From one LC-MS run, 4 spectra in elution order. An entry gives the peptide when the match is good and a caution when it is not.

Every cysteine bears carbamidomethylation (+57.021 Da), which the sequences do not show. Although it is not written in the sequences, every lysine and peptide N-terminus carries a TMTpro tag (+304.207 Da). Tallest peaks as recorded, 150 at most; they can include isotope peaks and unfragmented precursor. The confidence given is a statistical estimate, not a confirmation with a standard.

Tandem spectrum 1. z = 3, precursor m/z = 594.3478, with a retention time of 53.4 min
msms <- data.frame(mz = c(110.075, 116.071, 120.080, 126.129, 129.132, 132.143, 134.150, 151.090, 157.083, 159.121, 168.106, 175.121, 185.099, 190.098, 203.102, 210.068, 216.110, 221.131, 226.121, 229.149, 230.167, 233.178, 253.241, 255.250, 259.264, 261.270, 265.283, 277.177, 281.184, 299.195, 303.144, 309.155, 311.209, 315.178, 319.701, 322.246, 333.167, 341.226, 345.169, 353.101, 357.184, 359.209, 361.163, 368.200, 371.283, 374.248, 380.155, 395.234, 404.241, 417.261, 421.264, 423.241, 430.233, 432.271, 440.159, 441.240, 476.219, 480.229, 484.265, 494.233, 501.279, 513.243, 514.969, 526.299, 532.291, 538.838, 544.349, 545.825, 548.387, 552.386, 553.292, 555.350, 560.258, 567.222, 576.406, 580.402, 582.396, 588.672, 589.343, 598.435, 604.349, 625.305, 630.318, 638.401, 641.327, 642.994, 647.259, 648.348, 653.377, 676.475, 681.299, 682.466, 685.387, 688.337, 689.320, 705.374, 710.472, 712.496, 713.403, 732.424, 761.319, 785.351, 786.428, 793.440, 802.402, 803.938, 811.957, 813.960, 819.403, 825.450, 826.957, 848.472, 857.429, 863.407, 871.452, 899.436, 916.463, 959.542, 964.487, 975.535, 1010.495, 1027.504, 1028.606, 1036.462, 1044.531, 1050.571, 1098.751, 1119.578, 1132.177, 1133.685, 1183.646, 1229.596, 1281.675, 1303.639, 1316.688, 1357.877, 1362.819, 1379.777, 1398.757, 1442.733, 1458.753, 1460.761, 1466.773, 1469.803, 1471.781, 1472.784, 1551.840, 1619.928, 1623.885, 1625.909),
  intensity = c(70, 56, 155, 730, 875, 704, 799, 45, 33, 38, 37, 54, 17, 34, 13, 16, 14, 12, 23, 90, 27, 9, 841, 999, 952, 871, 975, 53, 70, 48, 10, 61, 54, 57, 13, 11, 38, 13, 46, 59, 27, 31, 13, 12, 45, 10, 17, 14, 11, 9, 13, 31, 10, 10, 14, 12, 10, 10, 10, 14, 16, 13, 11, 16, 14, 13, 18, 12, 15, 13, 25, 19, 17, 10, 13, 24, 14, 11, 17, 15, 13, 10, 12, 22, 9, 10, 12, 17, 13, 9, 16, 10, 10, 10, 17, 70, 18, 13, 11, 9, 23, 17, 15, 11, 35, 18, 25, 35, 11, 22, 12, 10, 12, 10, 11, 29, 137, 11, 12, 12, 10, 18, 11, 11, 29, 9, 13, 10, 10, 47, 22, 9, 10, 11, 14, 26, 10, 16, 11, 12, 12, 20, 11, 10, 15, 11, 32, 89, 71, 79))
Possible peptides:
* KQPNGPQTFR | 0.90
Backbone bonds with an ion: 7 of 9
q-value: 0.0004
Precursor neutral mass: 1780.022 Da
Peak assignments: 175.121 = y1, 423.241 = y3, 648.348 = y5, 705.374 = y6, 819.403 = y7, 916.463 = y8, 1044.531 = y9, 538.838 = b4^2+, 1133.685 = b5, 688.337 = y6-NH3, 802.402 = y7-NH3, 899.436 = y8-NH3, 1027.504 = y9-NH3, 588.672 = p-NH3^3+, 120.080 = immonium F, 126.129 = reporter, 129.132 = reporter, 132.143 = reporter, 134.150 = reporter

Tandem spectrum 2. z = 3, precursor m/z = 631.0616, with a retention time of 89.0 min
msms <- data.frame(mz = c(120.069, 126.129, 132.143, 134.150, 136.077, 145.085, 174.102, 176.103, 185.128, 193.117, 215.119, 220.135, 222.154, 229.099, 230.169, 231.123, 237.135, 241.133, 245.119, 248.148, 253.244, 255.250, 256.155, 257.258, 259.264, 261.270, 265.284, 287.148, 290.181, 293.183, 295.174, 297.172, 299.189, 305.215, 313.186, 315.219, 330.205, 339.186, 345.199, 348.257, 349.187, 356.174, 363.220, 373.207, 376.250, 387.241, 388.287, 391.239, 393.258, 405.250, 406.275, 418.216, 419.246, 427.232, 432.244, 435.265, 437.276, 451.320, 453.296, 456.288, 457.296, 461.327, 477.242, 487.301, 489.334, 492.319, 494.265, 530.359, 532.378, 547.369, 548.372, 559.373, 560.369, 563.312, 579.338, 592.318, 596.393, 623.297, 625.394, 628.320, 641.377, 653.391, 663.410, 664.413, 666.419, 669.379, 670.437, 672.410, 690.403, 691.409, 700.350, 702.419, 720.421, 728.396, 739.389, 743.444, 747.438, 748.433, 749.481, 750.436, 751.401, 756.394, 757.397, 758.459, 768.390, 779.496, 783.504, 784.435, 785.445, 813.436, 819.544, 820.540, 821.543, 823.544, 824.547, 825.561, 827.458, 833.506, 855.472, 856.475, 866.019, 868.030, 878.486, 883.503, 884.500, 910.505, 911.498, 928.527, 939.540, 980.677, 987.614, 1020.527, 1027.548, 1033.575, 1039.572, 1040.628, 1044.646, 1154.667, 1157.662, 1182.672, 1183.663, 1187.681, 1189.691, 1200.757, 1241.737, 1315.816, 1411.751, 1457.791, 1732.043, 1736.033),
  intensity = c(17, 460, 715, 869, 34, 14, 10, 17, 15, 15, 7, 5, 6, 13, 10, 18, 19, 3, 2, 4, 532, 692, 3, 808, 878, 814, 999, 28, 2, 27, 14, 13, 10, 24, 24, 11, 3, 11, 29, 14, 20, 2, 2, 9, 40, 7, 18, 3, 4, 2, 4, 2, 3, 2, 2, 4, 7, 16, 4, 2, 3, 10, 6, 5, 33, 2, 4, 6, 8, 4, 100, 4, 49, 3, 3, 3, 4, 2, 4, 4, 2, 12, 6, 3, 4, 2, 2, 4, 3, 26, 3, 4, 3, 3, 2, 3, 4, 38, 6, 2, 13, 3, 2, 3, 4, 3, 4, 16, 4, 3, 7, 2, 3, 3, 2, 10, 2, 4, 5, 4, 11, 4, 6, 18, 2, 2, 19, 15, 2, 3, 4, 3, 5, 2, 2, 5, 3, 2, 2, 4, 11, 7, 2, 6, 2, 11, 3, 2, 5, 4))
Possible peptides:
* ALAMGYKPK | 0.90
Backbone bonds with an ion: 8 of 8
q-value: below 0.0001
Precursor neutral mass: 1890.163 Da
Peak assignments: 451.320 = y1, 548.372 = y2, 980.677 = y3, 1200.757 = y5, 758.459 = y8^2+, 376.250 = b1, 489.334 = b2, 560.369 = b3, 691.409 = b4, 748.433 = b5, 911.498 = b6, 672.410 = b7^2+, 530.359 = y2-H2O, 348.257 = a1, 532.378 = a3, 883.503 = a6, 136.077 = immonium Y, 305.215 = tag ion, 126.129 = reporter, 132.143 = reporter, 134.150 = reporter, 884.500 = a6 M+1

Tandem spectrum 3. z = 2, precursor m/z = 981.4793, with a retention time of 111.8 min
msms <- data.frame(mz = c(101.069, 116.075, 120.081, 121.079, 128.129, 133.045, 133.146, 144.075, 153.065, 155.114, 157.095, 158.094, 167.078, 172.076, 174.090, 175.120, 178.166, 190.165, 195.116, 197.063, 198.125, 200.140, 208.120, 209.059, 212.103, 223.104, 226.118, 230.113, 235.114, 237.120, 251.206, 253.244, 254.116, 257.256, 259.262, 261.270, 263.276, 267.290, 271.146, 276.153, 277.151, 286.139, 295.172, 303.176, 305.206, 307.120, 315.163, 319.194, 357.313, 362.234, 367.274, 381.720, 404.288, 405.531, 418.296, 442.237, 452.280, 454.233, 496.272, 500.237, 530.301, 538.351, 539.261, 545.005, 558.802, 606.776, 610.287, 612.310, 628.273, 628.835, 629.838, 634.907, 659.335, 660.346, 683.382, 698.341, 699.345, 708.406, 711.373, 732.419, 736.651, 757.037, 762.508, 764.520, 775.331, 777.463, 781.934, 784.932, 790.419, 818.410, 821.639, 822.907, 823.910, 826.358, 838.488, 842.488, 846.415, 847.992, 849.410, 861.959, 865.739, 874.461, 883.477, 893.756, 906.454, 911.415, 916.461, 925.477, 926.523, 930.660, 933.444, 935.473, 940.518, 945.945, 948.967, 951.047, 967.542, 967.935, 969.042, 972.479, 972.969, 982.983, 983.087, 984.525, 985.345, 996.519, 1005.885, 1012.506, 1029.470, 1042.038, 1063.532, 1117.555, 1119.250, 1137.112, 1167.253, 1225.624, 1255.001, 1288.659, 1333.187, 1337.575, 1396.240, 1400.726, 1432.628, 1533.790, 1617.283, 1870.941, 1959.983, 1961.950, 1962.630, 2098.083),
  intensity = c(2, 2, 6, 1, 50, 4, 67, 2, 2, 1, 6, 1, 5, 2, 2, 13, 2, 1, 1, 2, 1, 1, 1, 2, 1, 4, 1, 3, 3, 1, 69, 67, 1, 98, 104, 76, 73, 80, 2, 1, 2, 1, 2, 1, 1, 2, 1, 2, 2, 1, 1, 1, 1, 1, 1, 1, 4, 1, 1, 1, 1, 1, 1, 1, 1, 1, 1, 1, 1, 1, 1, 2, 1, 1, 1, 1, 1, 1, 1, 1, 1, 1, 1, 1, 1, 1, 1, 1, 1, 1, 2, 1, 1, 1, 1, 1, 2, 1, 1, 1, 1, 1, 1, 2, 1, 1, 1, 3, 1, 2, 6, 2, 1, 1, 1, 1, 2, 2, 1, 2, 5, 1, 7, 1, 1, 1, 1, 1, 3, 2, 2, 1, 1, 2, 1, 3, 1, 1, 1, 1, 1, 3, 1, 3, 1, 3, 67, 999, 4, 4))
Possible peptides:
* FCSFSPCIEQVQR | 0.60
Precursor neutral mass: 1960.944 Da
Peak assignments: 175.120 = y1, 303.176 = y2, 530.301 = y4, 659.335 = y5, 452.280 = b1, 612.310 = b2, 699.345 = b3, 846.415 = b4, 933.444 = b5, 1432.628 = b9, 158.094 = y1-NH3, 1012.506 = b6-H2O, 972.479 = p-H2O^2+, 972.969 = p-NH3^2+, 1961.950 = p, 120.081 = immonium F, 128.129 = reporter, 133.146 = reporter

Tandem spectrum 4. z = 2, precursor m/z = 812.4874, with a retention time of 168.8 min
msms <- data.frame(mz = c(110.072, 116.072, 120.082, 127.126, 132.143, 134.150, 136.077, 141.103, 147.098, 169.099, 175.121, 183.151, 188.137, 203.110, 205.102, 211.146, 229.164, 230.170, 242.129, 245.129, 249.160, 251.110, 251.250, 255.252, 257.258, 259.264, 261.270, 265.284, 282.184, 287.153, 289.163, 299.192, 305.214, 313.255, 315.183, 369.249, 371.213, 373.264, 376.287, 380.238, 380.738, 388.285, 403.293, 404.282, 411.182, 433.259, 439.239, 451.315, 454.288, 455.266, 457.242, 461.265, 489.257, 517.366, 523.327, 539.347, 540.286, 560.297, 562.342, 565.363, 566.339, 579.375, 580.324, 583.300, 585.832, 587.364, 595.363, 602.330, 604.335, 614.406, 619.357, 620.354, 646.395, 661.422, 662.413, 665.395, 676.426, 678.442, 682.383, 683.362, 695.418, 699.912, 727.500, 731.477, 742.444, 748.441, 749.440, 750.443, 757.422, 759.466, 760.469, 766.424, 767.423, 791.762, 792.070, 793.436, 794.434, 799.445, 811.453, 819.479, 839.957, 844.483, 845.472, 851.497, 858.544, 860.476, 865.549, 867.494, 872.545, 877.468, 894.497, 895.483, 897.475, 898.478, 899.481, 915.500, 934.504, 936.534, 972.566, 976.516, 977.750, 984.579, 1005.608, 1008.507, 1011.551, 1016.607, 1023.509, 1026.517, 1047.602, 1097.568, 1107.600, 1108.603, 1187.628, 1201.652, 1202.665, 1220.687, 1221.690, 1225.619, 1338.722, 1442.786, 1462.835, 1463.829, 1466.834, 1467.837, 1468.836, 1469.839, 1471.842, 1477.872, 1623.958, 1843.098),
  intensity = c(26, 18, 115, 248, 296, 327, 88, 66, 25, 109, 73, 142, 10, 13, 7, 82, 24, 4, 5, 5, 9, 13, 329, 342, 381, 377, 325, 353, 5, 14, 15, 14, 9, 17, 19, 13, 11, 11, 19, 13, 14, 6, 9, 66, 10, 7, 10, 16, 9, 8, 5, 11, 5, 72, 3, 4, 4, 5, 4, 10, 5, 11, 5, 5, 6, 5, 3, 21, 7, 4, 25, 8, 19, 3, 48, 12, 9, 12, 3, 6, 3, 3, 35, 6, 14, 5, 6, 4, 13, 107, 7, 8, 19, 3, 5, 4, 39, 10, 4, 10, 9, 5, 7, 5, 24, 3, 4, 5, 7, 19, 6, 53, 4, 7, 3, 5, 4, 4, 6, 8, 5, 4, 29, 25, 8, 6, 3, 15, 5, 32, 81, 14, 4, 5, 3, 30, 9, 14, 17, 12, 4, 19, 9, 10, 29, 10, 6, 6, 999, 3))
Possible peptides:
* VLPIMFPALYR | 0.90
Backbone bonds with an ion: 6 of 10
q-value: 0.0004
Precursor neutral mass: 1622.960 Da
Peak assignments: 175.121 = y1, 619.357 = y5, 766.424 = y6, 897.475 = y7, 1107.600 = y9, 1220.687 = y10, 404.282 = b1, 517.366 = b2, 727.500 = b4, 858.544 = b5, 1005.608 = b6, 602.330 = y5-NH3, 376.287 = a1, 1623.958 = p, 120.082 = immonium F, 136.077 = immonium Y, 305.214 = tag ion, 127.126 = reporter, 132.143 = reporter, 134.150 = reporter, 1108.603 = y9 M+1, 1221.690 = y10 M+1
Further peaks fit a co-eluting peptide: FNVETMAQLLNIPPNK, charge 3, m/z 813.13; its peaks: 565.363 = y2, 662.413 = y3, 665.395 = b3, 759.466 = y4, 794.434 = b4, 872.545 = y5, 895.483 = b5, 1026.517 = b6, 1225.619 = b8

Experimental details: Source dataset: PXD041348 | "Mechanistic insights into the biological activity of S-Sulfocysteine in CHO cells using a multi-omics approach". Derived from Cricetulus griseus. Recorded for this sample: run type: fraction series; strain: CHO-K1 GS; material: cells; extract: tryptic peptides, high pH reversed-phase fraction; fraction: fraction 4. The proteins had been digested by trypsin. MS/MS acquired on timsTOF Pro.